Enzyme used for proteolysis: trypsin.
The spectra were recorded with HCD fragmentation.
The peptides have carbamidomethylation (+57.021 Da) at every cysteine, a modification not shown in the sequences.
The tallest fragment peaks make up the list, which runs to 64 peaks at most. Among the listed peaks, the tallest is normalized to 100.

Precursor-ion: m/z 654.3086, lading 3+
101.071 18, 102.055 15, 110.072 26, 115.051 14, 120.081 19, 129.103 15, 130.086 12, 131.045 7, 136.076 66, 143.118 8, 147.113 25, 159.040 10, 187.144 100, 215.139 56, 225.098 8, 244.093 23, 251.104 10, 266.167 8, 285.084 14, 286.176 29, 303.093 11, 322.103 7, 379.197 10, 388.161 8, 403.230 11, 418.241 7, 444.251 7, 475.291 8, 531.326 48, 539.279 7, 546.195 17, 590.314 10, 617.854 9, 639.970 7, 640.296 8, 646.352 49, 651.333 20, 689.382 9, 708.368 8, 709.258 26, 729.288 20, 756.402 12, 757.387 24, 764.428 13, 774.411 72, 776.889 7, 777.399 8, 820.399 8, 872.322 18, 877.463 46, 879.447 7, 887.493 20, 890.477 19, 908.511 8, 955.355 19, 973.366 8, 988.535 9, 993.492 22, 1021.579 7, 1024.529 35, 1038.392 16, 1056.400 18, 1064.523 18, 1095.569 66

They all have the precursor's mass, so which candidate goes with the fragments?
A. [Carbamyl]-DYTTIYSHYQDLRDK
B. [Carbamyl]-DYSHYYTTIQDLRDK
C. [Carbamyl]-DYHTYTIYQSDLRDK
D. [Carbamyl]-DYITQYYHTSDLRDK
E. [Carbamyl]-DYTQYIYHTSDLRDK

Answer: B

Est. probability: 99%
Assignments: 147.113 y(1); 418.241 y(3); 531.326 y(4); 266.167 y(4)^2; 646.352 y(5); 774.411 y(6); 887.493 y(7); 444.251 y(7)^2; 988.535 y(8); 708.368 y(11)^2; 776.889 y(12)^2; 159.040 b(1); 322.103 b(2); 546.195 b(4); 709.258 b(5); 872.322 b(6); 973.366 b(7); 129.103 y(1)-18; 130.086 y(1)-17; 756.402 y(6)-18; 757.387 y(6)-17; 379.197 y(6)-17^2; 955.355 b(7)-18; 1056.400 b(8)-18; 131.045 a(1); 187.144 int TI-28; 215.139 int TI; 225.098 int SH; 244.093 int QD; 251.104 int YS; 388.161 int YSH; 101.071 Imm-Q; 110.072 Imm-H; 136.076 Imm-Y